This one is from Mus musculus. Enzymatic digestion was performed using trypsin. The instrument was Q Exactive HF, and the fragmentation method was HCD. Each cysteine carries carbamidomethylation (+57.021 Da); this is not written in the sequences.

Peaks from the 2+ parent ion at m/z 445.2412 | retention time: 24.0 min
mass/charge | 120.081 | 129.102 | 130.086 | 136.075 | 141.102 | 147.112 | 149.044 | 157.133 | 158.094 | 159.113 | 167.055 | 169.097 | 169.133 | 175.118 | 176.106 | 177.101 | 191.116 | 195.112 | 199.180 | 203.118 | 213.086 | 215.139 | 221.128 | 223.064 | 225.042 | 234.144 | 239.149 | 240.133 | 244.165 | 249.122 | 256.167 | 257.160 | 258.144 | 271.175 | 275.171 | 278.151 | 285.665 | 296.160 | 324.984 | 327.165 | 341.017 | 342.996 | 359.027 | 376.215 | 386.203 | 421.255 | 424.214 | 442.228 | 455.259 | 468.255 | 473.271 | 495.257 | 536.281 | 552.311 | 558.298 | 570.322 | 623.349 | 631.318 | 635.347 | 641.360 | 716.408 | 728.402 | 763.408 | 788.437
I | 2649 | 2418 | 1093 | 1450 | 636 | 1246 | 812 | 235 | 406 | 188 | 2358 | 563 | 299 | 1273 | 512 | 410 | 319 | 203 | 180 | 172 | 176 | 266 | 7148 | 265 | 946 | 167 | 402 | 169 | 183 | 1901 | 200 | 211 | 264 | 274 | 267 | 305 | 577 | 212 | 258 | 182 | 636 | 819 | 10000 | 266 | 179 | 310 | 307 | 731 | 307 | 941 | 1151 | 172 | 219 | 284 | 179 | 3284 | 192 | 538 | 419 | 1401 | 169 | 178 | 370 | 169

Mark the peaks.
ion	m/z
y(1)+ +K	147.11
y(2)+ +Q	275.17
y(3)+ +T	376.22
y(4)+ +P	473.27
y(5)+ +P	570.32
y(5)++	285.67
y(6)+ +A	641.36
b(2)+ +TF	249.12
y(1)-H2O+	129.10
y(1)-NH3+	130.09
y(2)-H2O+	257.16
y(2)-NH3+	258.14
y(4)-H2O+	455.26
y(5)-H2O+	552.31
y(6)-H2O+	623.35
y(7)-NH3++	386.20
a(2)+	221.13
int AP-CO	141.10
int AP	169.10
int PP	195.11
int PPT-H2O	278.15
int PPT	296.16
int PTQ	327.17
imm F	120.08

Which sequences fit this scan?
TFAPPTQK (very strong)

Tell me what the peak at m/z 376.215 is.
The ion observed at m/z 376.215 is y(3)+. It represents the last 3 residues (TQK), charge 1+.

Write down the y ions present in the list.
y1, y2, y3, y4, y5 and y6.